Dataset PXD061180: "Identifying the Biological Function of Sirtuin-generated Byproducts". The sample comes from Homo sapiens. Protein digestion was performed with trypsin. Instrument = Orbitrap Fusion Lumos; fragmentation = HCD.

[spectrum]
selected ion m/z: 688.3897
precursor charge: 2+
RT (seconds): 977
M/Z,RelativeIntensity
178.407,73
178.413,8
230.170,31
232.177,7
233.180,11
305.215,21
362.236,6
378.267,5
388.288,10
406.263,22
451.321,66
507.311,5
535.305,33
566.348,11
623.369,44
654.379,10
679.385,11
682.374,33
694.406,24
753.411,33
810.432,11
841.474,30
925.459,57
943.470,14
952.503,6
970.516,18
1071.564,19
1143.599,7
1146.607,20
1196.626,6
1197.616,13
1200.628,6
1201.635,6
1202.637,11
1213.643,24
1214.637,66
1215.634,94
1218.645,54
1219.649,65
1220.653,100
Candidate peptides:
1. [TMTpro]-TEFAGDK[TMTpro] 0.99
Monoisotopic mass: 1374.7640 Da
Mass error: +0.6 ppm
Matched intensity: 40%
Bond coverage: 6 of 6
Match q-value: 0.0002
Observed mass: 1374.765 Da
Labelled peaks: cleaved tag (305.215), a1 (378.267), b1 (406.263), y1 (451.321), a2 (507.311), b2 (535.305), y2 (566.348), y3 (623.369), a3 (654.379), prec-H2O^2+ (679.385), b3 (682.374), y4 (694.406), b4 (753.411), b5 (810.432), y5 (841.474), b6 (925.459), y6-H2O (952.503), y6 (970.516)